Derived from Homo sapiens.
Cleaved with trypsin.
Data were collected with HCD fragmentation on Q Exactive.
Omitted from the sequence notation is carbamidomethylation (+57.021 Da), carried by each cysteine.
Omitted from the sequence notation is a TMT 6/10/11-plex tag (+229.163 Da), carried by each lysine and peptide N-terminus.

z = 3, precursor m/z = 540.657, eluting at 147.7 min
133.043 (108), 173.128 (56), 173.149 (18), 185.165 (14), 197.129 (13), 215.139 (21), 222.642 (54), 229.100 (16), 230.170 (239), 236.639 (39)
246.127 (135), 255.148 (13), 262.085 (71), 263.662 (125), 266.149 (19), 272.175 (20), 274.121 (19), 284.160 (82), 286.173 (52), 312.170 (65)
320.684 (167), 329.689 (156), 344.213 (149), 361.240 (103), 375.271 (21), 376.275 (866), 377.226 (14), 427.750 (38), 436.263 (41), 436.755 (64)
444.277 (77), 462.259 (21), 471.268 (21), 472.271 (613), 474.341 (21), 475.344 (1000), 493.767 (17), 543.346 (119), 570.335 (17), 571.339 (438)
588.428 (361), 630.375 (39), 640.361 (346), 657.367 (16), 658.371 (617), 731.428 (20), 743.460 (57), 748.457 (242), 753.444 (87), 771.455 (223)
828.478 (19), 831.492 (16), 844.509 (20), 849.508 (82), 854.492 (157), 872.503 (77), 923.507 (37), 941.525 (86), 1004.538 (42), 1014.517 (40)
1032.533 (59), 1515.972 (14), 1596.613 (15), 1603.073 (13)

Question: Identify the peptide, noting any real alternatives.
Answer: NQVSLTCLVK (prob. 0.99)

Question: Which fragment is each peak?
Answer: 376.275: y(1); 475.344: y(2); 588.428: y(3); 748.457: y(4); 849.508: y(5); 344.213: b(1); 472.271: b(2); 571.339: b(3); 658.371: b(4); 771.455: b(5); 872.503: b(6); 1032.533: b(7); 731.428: y(4)-17; 831.492: y(5)-18; 640.361: b(4)-18; 753.444: b(5)-18; 854.492: b(6)-18; 1014.517: b(7)-18; 444.277: a(2); 543.346: a(3); 630.375: a(4); 743.460: a(5); 844.509: a(6); 1004.538: a(7); 197.129: int LT-18; 215.139: int LT; 246.127: int CL-28; 262.085: int TC; 274.121: int CL; 133.043: immonium C(cam); 230.170: tag ion

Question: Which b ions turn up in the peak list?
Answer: b1, b2, b3, b4, b5, b6 and b7.

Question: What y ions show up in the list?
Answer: y1, y2, y3, y4 and y5.